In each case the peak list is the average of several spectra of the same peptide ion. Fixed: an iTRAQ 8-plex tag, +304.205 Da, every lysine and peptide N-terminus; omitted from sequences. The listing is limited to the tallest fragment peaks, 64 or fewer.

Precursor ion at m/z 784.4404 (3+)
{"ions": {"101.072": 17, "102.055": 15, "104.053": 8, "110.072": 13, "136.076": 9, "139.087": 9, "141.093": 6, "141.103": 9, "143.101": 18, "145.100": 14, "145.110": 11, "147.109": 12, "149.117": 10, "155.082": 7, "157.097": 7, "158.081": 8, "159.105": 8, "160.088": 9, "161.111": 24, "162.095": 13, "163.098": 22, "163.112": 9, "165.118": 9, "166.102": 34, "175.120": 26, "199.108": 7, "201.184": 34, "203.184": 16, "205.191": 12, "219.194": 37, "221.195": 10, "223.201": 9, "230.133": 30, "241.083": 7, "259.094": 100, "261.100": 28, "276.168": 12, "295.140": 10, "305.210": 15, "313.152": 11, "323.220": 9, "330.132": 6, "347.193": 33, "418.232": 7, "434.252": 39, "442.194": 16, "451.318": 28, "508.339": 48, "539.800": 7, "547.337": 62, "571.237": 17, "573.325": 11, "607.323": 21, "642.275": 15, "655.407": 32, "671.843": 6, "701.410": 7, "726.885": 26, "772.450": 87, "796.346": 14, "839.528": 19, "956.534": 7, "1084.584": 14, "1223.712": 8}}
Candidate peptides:
- ELPGAPSQEEAVIAFGK | firm
Mods: only the fixed ones | Molecular formula: C92[13C]14H171N25[15N]2O32 | Monoisotopic mass: 2350.2994 Da | Protein's organism: Escherichia coli | Residues the ladder does not order: P3-G4, P6-S7, E9-V12, I13-A14
Peak labels:
b5 772.450
b2 547.337
y2 508.339
b1 434.252
y3 655.407
y1 451.318
y5 839.528
int(PSQEE) 571.237
immonium Q 101.072
int(PSQE) 442.194
immonium E 102.055
cleaved tag 305.210
int(PSQEEA) 642.275
b8 1084.584
int(PSQ) 313.152
int(PSQ-H2O) 295.140
b7 956.534
b4 701.410
int(EEA) 330.132

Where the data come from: The sample derives from Escherichia coli. MS/MS fragmentation: HCD.